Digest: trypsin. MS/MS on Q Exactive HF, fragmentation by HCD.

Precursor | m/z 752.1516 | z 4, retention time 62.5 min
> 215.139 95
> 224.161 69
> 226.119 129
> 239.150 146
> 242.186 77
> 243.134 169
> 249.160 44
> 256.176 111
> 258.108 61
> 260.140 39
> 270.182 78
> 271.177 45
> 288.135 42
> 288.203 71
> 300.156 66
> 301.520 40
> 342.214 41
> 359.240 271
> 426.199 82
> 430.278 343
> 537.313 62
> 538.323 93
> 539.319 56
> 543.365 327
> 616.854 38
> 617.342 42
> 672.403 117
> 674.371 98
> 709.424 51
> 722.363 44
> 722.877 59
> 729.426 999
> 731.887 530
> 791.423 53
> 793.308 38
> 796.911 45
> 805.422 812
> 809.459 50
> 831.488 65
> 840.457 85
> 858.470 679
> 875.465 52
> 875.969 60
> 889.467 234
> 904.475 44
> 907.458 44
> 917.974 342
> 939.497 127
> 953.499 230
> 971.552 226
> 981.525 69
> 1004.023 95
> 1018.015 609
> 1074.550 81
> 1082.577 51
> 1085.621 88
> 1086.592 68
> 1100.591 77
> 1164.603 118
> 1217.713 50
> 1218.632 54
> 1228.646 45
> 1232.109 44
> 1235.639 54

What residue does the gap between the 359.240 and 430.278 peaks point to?
Subtraction gives 71.038, which matches the residue mass of alanine (A) (71.037).

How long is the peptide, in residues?
Peptide length = 28 residues.

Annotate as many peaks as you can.
internal LE-CO (215.14), internal PAG (226.12), b2-NH3 (239.15), internal LE (243.13), b2 (256.18), internal GAE (258.11), internal GVL (270.18), y2-NH3 (271.18), y2 (288.20), internal LEG (300.16), y3-NH3 (342.21), y3 (359.24), internal PAGAE (426.20), y4 (430.28), y5 (543.37), b11^2 (616.85), y6 (672.40), b12^2 (674.37), b13-H2O^2 (722.88), y7 (729.43), b13^2 (731.89), b14-NH3^2 (796.91), b14^2 (805.42), y8-H2O (840.46), y8 (858.47), b16^2 (889.47), b17^2 (917.97), b18^2 (953.50), y9 (971.55), b19^2 (1018.02), b20^2 (1074.55), y10-H2O (1082.58), y10 (1100.59), y12 (1228.65), b23^2 (1232.11)

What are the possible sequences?
VRPPGVLLERDDDFPAGAELEGELAAIR [confident, 99%]